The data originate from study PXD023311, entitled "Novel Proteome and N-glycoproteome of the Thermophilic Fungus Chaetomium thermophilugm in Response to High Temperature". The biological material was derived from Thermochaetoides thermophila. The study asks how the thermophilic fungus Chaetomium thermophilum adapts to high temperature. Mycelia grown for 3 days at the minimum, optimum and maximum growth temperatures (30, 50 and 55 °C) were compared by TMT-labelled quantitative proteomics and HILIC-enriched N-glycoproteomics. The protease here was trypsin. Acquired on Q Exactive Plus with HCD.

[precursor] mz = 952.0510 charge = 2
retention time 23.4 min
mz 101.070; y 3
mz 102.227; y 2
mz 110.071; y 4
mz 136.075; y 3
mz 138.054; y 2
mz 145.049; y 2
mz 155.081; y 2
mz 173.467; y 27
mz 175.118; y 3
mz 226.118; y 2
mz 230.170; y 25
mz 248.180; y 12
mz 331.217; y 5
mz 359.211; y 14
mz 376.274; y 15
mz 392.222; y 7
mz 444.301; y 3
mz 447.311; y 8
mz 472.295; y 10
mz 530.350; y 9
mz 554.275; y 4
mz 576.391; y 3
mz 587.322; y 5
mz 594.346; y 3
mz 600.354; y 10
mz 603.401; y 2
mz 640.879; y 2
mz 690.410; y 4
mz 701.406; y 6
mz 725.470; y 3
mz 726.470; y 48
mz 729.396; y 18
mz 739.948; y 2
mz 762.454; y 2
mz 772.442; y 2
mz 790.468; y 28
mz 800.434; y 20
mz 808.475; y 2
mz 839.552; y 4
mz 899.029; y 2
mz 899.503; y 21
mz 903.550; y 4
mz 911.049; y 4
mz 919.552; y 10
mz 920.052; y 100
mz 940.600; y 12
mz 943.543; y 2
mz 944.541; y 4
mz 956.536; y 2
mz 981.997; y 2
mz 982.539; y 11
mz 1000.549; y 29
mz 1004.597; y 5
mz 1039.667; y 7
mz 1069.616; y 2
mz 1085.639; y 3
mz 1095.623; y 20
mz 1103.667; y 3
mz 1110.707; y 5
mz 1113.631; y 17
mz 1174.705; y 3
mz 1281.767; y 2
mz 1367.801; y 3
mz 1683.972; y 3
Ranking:
#1 (+229.16)-EIQEAVTIPVM(+15.99)AK(+229.16), 0.99
Modifications: a TMT 6/10/11-plex tag on the N-terminus, oxidation on M11 and a TMT 6/10/11-plex tag on K13
Chemical formula: C79[13C]8H149N17[15N]2O25S
Theoretical neutral mass: 1902.0902 Da
Precursor mass error: -1.4 ppm
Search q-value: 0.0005
Source protein: pyridoxal 5'-phosphate synthase (glutamine hydrolyzing) (CTHT_0037170, G0S7V9)
Residues: 79-91
Ion assignments: 376.27 y1; 447.31 y2; 594.35 y3; 790.47 y5; 903.55 y6; 1004.60 y7; 1103.67 y8; 1174.71 y9; 359.21 b1; 472.30 b2; 600.35 b3; 729.40 b4; 800.43 b5; 899.50 b6; 1000.55 b7; 1113.63 b8; 530.35 y3-CH4SO; 726.47 y5-CH4SO; 839.55 y6-CH4SO; 940.60 y7-CH4SO; 1039.67 y8-CH4SO; 1110.71 y9-CH4SO; 1367.80 y11-CH4SO; 982.54 b7-H2O; 1095.62 b8-H2O; 331.22 a1; 444.30 a2; 701.41 a4; 772.44 a5; 1085.64 a8; 920.05 p-CH4SO(2+); 943.54 p-NH3(2+); 101.07 Imm-Q; 230.17 tag ion